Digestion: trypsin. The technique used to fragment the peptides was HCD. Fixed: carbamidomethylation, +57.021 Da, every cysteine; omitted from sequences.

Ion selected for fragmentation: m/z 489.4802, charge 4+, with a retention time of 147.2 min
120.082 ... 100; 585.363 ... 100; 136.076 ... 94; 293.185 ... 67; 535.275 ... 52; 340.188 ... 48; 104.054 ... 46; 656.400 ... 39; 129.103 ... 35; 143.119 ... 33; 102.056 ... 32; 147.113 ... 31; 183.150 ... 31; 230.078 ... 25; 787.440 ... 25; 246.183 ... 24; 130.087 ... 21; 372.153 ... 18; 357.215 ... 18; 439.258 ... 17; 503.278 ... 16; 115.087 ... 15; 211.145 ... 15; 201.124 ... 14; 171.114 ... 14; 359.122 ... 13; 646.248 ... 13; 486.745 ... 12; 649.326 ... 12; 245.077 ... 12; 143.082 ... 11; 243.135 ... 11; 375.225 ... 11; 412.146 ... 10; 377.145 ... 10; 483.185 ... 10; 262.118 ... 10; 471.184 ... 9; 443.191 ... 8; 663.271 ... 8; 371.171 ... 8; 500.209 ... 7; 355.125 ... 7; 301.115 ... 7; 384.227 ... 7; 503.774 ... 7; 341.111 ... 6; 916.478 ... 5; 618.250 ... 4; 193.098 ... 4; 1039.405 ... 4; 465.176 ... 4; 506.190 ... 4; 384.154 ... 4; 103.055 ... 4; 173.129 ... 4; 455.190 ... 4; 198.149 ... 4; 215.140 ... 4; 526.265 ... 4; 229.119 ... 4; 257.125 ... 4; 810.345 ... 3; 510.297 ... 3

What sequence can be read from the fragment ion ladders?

The precursor has m/z 489.4802 and charge 4+, which gives a neutral mass of 1953.892 Da.

y ladder as read from the C-terminus, with water plus a proton (19.018) as the base:
y1 147.113: +128.095 = K
y2 246.183: +99.070 = V
y3 375.225: +129.042 = E
y5 585.363: +210.138 = a gap that may be L/I + P (this step gives no order)
y6 656.400: +71.037 = A
y7 787.440: +131.040 = M
y8 916.478: +129.038 = E
The gap from the last y ion to the whole peptide (MH+) is 1038.42, which corresponds to a gap that this step does not resolve

b ladder from the N-terminus, baseline proton = 1.007:
b2 143.082: +142.075 = maybe A + A
b3 257.125: +114.043 = N
b4 372.153: +115.028 = D
b5 443.191: +71.038 = A
b6 500.209: +57.018 = G
b7 663.271: +163.062 = Y
b8 810.345: +147.074 = F
b10 1039.405: +229.060 = a gap that may be D + N (this step gives no order)

That gives <gap 142.075>NDAGYF<gap 229.060>EMA<gap 210.138>EVK; these steps do not settle the rest.

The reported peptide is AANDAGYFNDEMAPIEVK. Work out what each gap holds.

AA accounts for the 142.075 gap (calc. 142.074).
ND accounts for the 229.060 gap (calc. 229.070).
PI accounts for the 210.138 gap (calc. 210.137).
Calculated mass 1953.878 Da; observed 1953.892 Da.

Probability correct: 0.99
What each peak is: 147.113 = y1 | 246.183 = y2 | 375.225 = y3 | 585.363 = y5 | 293.185 = y5(2+) | 656.400 = y6 | 787.440 = y7 | 916.478 = y8 | 143.082 = b2 | 257.125 = b3 | 372.153 = b4 | 443.191 = b5 | 500.209 = b6 | 663.271 = b7 | 810.345 = b8 | 1039.405 = b10 | 129.103 = y1-18 | 130.087 = y1-17 | 357.215 = y3-18 | 355.125 = b4-17 | 483.185 = b6-17 | 646.248 = b7-17 | 115.087 = a2 | 183.150 = int(PI-28) | 201.124 = int(EV-28) | 211.145 = int(PI) | 215.140 = int(IE-28) | 229.119 = int(EV) | 230.078 = int(ND) | 243.135 = int(IE) | 245.077 = int(DE) | 262.118 = int(FN) | 301.115 = int(AND) | 340.188 = int(PIE) | 341.111 = int(NDE-18) | 359.122 = int(NDE) | 377.145 = int(FND) | 439.258 = int(PIEV) | 506.190 = int(FNDE) | 102.056 = imm(E) | 104.054 = imm(M) | 120.082 = imm(F) | 136.076 = imm(Y)